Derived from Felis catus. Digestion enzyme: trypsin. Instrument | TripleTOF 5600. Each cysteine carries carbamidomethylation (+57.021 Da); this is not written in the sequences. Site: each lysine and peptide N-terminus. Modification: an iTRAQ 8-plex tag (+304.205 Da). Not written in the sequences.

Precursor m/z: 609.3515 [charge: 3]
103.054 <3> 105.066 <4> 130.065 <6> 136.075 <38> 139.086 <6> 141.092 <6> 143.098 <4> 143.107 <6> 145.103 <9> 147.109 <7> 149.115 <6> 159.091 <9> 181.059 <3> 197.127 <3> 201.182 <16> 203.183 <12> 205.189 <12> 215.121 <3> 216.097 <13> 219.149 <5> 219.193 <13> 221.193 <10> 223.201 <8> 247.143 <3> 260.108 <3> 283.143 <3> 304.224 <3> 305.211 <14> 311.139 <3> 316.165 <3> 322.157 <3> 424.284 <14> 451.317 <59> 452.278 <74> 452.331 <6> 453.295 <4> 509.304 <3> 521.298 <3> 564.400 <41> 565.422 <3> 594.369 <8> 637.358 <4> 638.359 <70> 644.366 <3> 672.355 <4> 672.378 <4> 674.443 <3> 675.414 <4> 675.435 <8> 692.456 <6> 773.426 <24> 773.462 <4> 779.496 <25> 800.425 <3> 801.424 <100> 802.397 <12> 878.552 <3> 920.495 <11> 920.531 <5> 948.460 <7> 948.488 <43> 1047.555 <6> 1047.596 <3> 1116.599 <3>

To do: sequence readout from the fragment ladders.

The 3+ precursor ion, m/z 609.3515, has neutral mass 1825.033 Da.

y fragments, read from the C-terminus, starting with one water and one proton (19.018):
y1 451.317: +432.299 = K(+304.21)
y2 564.400: +113.083 = L/I
y3 692.456: +128.056 = Q
y4 779.496: +87.040 = S
y5 878.552: +99.056 = V
The gap from the last y ion to the whole peptide (MH+) is 947.49, which corresponds to a gap (residues unknown)

Start at 1.007 (a proton) and follow the b series from the N-terminus:
b1 452.278: +451.271 = F with the terminal +304.21
b2 638.359: +186.081 = W
b3 801.424: +163.065 = Y
b4 948.488: +147.064 = F
b5 1047.555: +99.067 = V

The sequence assigned to this spectrum is FWYFVSQLK, and its computed mass is 1825.039 Da. Telling L from I takes more than these masses.

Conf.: very strong, 99%
Interpreted peaks: 801.42 (b3), 452.28 (b1), 638.36 (b2), 451.32 (y1), 948.49 (b4), 564.40 (y2), 136.08 (immonium Y), 779.50 (y4), 773.43 (a3), 424.28 (a1), 305.21 (tag ion), 216.10 (internal-SQ), 920.50 (a4), 159.09 (immonium W), 675.44 (y3-NH3), 1047.56 (b5), 692.46 (y3), 219.15 (internal-FV-CO), 283.14 (internal-YF-CO), 311.14 (internal-YF), 878.55 (y5), 674.44 (y3-H2O), 247.14 (internal-FV)